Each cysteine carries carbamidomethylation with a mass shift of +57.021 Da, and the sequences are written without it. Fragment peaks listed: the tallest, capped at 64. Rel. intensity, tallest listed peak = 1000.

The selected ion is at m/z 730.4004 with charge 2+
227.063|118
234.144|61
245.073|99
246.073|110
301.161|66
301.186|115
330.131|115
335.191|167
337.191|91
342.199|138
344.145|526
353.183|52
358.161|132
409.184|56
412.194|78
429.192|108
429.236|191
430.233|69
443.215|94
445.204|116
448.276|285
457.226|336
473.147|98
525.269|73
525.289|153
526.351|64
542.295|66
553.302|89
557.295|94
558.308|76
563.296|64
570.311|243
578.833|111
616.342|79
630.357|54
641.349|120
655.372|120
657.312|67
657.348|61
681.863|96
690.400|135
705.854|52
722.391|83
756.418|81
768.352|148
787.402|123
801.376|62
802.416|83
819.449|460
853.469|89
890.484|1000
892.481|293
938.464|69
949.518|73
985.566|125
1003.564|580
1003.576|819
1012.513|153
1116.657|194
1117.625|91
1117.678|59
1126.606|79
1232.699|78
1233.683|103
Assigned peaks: 234.14 (y2 +SK) | 335.19 (y3 +T) | 448.28 (y4 +I) | 690.40 (y6 +EI) | 819.45 (y7 +E) | 890.48 (y8 +A) | 1003.56 (y9 +L) | 1116.66 (y10 +L) | 616.34 (y11²⁺ +D) | 344.15 (b3 +VED) | 457.23 (b4 +L) | 570.31 (b5 +L) | 641.35 (b6 +A) | 1012.51 (b9 +EEI) | 337.19 (y6-NH3²⁺) | 802.42 (y7-NH3) | 985.57 (y9-H2O) | 429.24 (a4) | 330.13 (internal-AEE) | 342.20 (internal-DLL) | 358.16 (internal-EDL) | 443.22 (internal-LAEE)
Sequences that fit:
  VEDLLAEEIITSK [very high, 99%]
Modified residues: none
Mass error: +3.1 ppm
Intensity explained: 54%

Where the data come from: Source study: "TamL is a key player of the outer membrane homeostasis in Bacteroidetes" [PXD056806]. Sampled organism(s): Flavobacterium johnsoniae. Experimental condition: medium: CYE medium. Protein cleavage by trypsin. These spectra were measured on timsTOF Pro.